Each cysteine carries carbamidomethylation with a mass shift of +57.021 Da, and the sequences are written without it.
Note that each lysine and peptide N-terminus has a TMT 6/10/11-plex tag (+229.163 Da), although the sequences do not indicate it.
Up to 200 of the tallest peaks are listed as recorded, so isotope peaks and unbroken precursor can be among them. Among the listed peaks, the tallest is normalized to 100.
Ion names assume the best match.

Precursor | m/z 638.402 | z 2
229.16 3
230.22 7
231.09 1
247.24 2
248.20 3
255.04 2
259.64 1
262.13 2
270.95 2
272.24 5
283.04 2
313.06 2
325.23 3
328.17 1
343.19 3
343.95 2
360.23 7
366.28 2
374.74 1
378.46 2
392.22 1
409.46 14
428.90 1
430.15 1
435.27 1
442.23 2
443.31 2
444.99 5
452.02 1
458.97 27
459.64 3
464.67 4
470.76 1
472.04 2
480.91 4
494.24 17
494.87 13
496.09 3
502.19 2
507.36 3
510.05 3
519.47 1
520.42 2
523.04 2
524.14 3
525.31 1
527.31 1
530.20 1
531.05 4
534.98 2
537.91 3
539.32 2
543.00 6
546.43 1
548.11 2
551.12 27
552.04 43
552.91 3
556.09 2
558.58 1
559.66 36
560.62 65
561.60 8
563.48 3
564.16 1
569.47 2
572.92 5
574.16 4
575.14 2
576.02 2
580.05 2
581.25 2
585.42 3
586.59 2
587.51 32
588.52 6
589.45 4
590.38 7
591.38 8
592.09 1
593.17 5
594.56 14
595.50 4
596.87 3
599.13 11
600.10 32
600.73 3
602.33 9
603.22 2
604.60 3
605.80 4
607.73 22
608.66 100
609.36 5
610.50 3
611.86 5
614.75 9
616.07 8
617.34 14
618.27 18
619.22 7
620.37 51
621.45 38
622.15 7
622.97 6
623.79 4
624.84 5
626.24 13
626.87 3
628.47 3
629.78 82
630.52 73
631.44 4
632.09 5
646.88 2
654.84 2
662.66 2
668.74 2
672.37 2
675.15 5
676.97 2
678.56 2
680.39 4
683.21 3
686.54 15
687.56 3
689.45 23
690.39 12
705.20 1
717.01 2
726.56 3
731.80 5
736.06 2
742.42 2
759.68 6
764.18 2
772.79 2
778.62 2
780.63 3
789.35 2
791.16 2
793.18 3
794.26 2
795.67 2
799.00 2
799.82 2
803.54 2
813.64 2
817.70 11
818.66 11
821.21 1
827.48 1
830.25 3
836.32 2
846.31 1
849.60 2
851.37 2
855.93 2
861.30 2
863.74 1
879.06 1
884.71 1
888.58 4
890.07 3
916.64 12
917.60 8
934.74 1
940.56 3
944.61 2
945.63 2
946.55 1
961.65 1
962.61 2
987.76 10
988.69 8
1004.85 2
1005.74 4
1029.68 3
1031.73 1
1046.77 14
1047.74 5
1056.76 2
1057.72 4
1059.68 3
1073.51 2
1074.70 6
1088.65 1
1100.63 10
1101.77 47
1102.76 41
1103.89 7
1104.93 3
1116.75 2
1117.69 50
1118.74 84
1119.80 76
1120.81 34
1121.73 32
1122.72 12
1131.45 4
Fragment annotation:
mz,ion
272.24,y2-NH3
343.19,y3-NH3
360.23,y3
458.97,b4^2+
587.51,b1
588.52,b1 iso1
590.38,y5
629.78,prec-H2O^2+
672.37,y6-NH3
686.54,b2
687.56,b2 iso1
689.45,y6
690.39,y6 iso1
817.70,b3
916.64,b4
917.60,b4 iso1
987.76,b5
1101.77,b6
1102.76,b6 iso1
Likeliest peptide: KVMVANR (prob. 98%)
Molecular formula: C50[13C]8H104N14[15N]2O13S; Theoretical neutral mass: 1274.7899 Da; Matched intensity: 21%; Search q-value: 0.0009; Organism: Homo sapiens; Neutral mass: 1274.789 Da

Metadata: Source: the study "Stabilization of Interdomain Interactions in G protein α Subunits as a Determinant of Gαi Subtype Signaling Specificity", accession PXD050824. The material is from Homo sapiens. The peptides result from digestion with trypsin. Fragment spectra were generated by CID and measured on Orbitrap Fusion. Fragment masses are of low resolution, good to about 0.5 m/z.